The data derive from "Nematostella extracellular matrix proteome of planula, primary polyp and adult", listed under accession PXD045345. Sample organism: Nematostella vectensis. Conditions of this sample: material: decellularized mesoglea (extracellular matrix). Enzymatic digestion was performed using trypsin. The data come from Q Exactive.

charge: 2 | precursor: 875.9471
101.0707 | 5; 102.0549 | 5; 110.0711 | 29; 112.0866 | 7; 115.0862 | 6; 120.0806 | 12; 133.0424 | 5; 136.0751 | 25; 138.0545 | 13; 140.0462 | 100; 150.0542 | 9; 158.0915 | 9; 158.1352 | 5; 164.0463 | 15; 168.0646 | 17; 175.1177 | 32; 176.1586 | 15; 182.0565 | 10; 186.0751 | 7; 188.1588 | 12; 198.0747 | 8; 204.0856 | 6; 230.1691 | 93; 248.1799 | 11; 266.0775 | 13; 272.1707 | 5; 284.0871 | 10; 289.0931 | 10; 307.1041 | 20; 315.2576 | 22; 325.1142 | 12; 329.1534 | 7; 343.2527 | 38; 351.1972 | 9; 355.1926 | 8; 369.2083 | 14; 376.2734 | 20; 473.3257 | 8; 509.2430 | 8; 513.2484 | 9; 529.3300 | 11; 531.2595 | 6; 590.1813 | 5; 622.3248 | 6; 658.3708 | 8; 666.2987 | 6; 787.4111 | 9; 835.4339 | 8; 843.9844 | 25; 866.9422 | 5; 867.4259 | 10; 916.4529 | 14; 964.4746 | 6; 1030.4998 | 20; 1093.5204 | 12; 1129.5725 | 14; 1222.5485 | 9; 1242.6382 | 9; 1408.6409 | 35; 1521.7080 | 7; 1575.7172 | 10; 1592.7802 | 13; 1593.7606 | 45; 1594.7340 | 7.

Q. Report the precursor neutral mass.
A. Subtract 1.00728 from the m/z and multiply the result by 2: 1749.880 Da.

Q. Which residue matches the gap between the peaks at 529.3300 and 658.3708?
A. A residue mass of 129.0426, that of glutamate (E), matches the observed gap of 129.0408.

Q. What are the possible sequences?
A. [TMT6plex]-LWEEENVLYNGR
Reliability: high

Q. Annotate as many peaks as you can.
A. 102.05 is imm. E, 112.09 is imm. R-NH3, 136.08 is imm. Y, 158.09 is y1-NH3, 175.12 is y1, 230.17 is cleaved tag, 315.26 is a1, 329.15 is y3-NH3, 343.25 is b1, 509.24 is y4, 529.33 is b2, 622.32 is y5, 658.37 is b3, 787.41 is b4, 835.43 is y7, 866.94 is precursor-H2O++, 867.43 is precursor-NH3++, 916.45 is b5, 964.47 is y8, 1030.50 is b6, 1093.52 is y9, 1129.57 is b7, 1222.55 is y10, 1242.64 is b8, 1408.64 is y11

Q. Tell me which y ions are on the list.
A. y1, y4, y5, y7, y8, y9, y10 and y11.

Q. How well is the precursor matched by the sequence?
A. Referenced to the computed m/z of 875.9517, the error is -5.3 ppm.